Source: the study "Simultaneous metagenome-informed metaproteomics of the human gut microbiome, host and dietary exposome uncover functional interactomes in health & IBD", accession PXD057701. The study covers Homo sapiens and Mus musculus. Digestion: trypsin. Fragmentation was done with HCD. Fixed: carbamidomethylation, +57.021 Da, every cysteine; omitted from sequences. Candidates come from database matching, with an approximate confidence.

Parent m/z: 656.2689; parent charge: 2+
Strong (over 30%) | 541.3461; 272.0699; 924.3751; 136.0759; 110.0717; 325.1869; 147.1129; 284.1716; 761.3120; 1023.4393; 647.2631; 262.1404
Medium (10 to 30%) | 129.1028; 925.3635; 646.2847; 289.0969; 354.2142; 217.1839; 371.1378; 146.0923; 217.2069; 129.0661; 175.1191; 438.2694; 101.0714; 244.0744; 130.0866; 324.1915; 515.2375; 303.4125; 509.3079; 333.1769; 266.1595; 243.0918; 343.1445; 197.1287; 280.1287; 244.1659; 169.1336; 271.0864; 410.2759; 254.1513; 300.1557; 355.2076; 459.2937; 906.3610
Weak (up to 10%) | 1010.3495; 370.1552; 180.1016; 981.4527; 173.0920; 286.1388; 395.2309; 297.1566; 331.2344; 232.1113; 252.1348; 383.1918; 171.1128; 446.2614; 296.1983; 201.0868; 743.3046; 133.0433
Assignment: QCVYDMCAHK (99%)
PTMs: only the fixed ones | Chemical formula: C53H82N16O17S3 | Calculated monoisotopic mass: 1310.5206 Da | Source protein: Mucin-2 (Fcgbp, E9Q9C6) | Location: 2253-2262 | Precursor neutral mass: 1310.523 Da | Order not fixed by the main ion series: Q1-C2
Fragment assignments:
147.11,y1
284.17,y2
355.21,y3
515.24,y4
646.28,y5
761.31,y6
924.38,y7
1023.44,y8
289.10,b2
129.10,y1-H2O
130.09,y1-NH3
266.16,y2-H2O
743.30,y6-H2O
906.36,y7-H2O
271.09,b2-H2O
272.07,b2-NH3
370.16,b3-H2O
371.14,b3-NH3
1010.35,b8-H2O
101.07,a1
647.26,parent-H2O++
110.07,imm H
133.04,imm C(cam)
136.08,imm Y